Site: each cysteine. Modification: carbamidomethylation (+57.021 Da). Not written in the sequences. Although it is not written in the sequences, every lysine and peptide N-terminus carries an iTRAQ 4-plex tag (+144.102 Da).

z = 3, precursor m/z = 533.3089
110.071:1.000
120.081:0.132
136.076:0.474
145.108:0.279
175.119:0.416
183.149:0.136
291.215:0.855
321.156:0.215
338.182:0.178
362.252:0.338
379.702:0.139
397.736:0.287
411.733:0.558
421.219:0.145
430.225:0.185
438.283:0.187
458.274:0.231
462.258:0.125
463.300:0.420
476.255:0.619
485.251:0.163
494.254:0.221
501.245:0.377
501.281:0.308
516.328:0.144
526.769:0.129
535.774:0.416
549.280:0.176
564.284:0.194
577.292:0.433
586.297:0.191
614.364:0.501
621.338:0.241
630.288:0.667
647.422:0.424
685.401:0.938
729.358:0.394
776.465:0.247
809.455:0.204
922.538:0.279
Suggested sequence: VQELAHELATAK, high
Mods: only the fixed ones
Calculated monoisotopic mass: 1596.9079 Da
Mass error: -1.9 ppm
Share of listed intensity explained: 49%
Backbone bonds with an ion: 8 of 11
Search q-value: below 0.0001
From protein: Peroxisomal membrane protein PEX14 (Pex14, Q9R0A0)
Location: 184-195
Species: Mus musculus
Order not shown by the fragments: V1-E3, L8-A9
Ion assignments:
ion	m/z
immonium H	110.071
intact tag	145.108
y1	291.215
y2	362.252
b6++	411.733
y3	463.300
b7++	476.255
b3	501.281
y4-H2O	516.328
b4	614.364
y5	647.422
b5	685.401
y6	776.465

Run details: Taxonomy: Mus musculus. Sample details: material: sperm; itraq mix: Cmtm4 knockout and wild type. Proteins were digested with trypsin. The experiment used Q Exactive as its mass spectrometer.